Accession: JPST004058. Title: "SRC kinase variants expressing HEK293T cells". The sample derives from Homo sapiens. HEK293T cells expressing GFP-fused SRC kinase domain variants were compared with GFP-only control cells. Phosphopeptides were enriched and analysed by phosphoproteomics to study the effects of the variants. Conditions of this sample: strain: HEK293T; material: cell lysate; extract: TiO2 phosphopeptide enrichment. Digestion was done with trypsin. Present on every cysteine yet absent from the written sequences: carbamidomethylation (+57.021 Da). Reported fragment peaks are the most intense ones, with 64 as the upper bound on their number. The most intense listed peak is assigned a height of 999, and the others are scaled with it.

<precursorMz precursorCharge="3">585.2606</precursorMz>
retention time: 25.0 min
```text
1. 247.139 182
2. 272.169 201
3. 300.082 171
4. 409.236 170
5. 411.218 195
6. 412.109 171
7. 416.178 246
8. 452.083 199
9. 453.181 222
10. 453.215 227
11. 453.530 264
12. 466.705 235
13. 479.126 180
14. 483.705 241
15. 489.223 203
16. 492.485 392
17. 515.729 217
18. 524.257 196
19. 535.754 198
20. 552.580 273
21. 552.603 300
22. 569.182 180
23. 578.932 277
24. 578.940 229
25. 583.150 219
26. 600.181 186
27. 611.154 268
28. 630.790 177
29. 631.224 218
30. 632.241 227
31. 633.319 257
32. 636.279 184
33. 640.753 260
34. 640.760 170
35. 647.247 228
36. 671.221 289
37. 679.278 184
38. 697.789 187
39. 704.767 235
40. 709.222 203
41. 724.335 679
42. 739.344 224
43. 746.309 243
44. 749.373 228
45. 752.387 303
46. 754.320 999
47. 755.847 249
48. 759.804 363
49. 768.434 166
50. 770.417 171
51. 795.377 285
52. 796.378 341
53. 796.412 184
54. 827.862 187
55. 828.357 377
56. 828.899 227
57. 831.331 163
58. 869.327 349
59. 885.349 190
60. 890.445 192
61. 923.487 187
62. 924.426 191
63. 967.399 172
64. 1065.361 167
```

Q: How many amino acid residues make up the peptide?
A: 14 residues long.

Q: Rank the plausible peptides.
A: {"VFLNNY(ph)QAAEDHPR": 0.99}

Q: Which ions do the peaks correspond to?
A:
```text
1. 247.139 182 b2
2. 272.169 201 y2
3. 300.082 171 ?
4. 409.236 170 y3
5. 411.218 195 ?
6. 412.109 171 ?
7. 416.178 246 ?
8. 452.083 199 ?
9. 453.181 222 ?
10. 453.215 227 y8-H2O++
11. 453.530 264 ?
12. 466.705 235 ?
13. 479.126 180 ?
14. 483.705 241 ?
15. 489.223 203 ?
16. 492.485 392 ?
17. 515.729 217 ?
18. 524.257 196 y4
19. 535.754 198 ?
20. 552.580 273 ?
21. 552.603 300 p-H3PO4+++
22. 569.182 180 ?
23. 578.932 277 ?
24. 578.940 229 ?
25. 583.150 219 ?
26. 600.181 186 internal NNY(ph)Q
27. 611.154 268 ?
28. 630.790 177 ?
29. 631.224 218 ?
30. 632.241 227 y10-NH3++
31. 633.319 257 ?
32. 636.279 184 y5-NH3
33. 640.753 260 y10++
34. 640.760 170 ?
35. 647.247 228 ?
36. 671.221 289 ?
37. 679.278 184 ?
38. 697.789 187 y11++
39. 704.767 235 ?
40. 709.222 203 ?
41. 724.335 679 y6
42. 739.344 224 ?
43. 746.309 243 ?
44. 749.373 228 ?
45. 752.387 303 ?
46. 754.320 999 y12++
47. 755.847 249 ?
48. 759.804 363 ?
49. 768.434 166 ?
50. 770.417 171 ?
51. 795.377 285 y7
52. 796.378 341 ?
53. 796.412 184 ?
54. 827.862 187 y13++
55. 828.357 377 ?
56. 828.899 227 ?
57. 831.331 163 b6
58. 869.327 349 ?
59. 885.349 190 ?
60. 890.445 192 ?
61. 923.487 187 ?
62. 924.426 191 ?
63. 967.399 172 ?
64. 1065.361 167 ?
```

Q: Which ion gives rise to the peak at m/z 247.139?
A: The peak at m/z 247.139 is b2: the first 2 residues (VF), charge 1+.

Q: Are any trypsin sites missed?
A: Missed sites: 0.

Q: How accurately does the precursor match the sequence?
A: The calculated value is m/z 585.2613, and the resulting error is -1.2 ppm.